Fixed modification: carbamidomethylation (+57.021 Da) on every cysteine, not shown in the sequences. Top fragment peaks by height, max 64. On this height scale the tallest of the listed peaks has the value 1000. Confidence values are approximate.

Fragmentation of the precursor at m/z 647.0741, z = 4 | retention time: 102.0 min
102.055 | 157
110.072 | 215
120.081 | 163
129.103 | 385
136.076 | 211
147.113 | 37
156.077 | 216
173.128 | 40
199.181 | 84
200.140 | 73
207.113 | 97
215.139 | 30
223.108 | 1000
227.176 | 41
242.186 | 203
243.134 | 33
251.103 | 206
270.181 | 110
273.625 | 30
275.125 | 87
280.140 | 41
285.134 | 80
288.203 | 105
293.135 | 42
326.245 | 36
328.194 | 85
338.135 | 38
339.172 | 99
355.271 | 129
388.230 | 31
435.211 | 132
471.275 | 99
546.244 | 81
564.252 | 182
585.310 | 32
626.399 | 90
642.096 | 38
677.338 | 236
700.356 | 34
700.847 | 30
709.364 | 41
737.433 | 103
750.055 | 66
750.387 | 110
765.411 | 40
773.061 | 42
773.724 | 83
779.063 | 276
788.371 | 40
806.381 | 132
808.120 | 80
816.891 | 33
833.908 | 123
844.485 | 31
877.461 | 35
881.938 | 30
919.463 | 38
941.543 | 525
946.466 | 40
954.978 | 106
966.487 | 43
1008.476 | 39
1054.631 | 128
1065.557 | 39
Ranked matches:
1. SYSFDEIRKNAQLNIELEAAHH, high
Theoretical neutral mass: 2584.2670 Da
Error: +0.1 ppm
Bond coverage: 9 of 21
Source protein: Nicotinamide phosphoribosyltransferase (NAMPT, P43490)
Taxon: Homo sapiens
Observed mass: 2584.267 Da
Order not fixed by the main ion series: S1-Y2, F4-N14
Peak identities: 102.06: Imm-E; 110.07: Imm-H; 120.08: Imm-F; 136.08: Imm-Y; 156.08: y1+; 215.14: EI-CO internal; 223.11: a2+; 243.13: EI internal; 251.10: b2+; 273.63: y5-H2O++; 275.13: y2-H2O+; 280.14: AAH internal; 293.14: y2+; 338.14: b3+; 339.17: y6++; 435.21: y4+; 546.24: y5-H2O+; 564.25: y5+; 677.34: y6+; 750.06: y19+++; 750.39: y19+++ isotope; 779.06: y20+++; 788.37: y7-H2O+; 806.38: y7+; 833.91: b14++; 881.94: b15-NH3++; 919.46: y8+; 946.47: b16-NH3++; 954.98: b16++

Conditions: Source species: Homo sapiens. Sample conditions: strain: K562; material: cytoplasmic fraction; extract: total protein; method: nanoLC-MS/MS Q Exactive Plus, data-dependent; fraction: unfractionated. Fragmentation mode: HCD.